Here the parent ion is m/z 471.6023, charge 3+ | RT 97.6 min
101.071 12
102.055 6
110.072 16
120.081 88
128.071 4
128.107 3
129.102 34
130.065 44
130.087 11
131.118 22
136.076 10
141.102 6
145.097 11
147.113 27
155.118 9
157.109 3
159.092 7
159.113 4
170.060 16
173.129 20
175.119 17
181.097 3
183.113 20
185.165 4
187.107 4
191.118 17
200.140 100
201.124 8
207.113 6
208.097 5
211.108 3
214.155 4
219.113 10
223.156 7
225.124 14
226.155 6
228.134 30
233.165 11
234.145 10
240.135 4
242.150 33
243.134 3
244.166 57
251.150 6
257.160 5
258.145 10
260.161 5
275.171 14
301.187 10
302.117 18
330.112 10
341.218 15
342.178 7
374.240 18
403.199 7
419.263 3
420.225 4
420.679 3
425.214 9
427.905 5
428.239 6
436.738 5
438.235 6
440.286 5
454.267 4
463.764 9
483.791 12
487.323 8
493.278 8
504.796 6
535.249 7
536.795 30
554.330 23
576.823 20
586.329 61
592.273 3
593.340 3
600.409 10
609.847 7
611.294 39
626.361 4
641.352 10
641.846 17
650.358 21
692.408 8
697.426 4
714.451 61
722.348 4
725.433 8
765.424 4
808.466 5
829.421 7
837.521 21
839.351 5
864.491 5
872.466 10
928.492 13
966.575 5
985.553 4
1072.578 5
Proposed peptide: IQVSIM[+15.9949]VRPEPK
Estimated confidence: confident
PTMs: oxidation on M6
Elemental formula: C62H109N17O18S
Monoisotopic mass: 1411.7857 Da
Intensity explained: 33%
Backbone bonds with an ion: 10 of 11
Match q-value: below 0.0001
Taxon: Drosophila melanogaster
Precursor neutral mass: 1411.785 Da
Order taken from the database: R8-P9
Ions assigned: y(10)^2+ (586.329), y(2) (244.166), y(1)-18 (129.102), b(2) (242.150), y(9)^2+ (536.795), y(1) (147.113), y(10)-64^2+ (554.330), y(11)^2+ (650.358), y(11)-17^2+ (641.846), b(3) (341.218), b(2)-17 (225.124), imm Q (101.071), y(1)-17 (130.087), y(7) (872.466), y(11)-18^2+ (641.352), b(8)-17^2+ (463.764), y(8)^2+ (493.278), y(6) (725.433), y(9)-64^2+ (504.796), y(2)-18 (226.155), imm E (102.055), y(7)^2+ (436.738), y(7)-64 (808.466), y(9) (1072.578), y(8) (985.553), y(3)^2+ (187.107), a(2) (214.155), y(5) (626.361)
Likely co-fragmented peptide: NINLIVQK, 2+, precursor 471.29. Ions: b(2) (228.134), y(2) (275.171), b(3) (342.178), y(3) (374.240), y(4) (487.323), y(5) (600.409), y(6) (714.451)

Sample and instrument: Sample: Drosophila melanogaster. Conditions of this sample: strain: S2R+; material: cells; genotype: control knockdown (lacZ dsRNA). Digestion protease: trypsin. Acquired on Q Exactive Plus with HCD.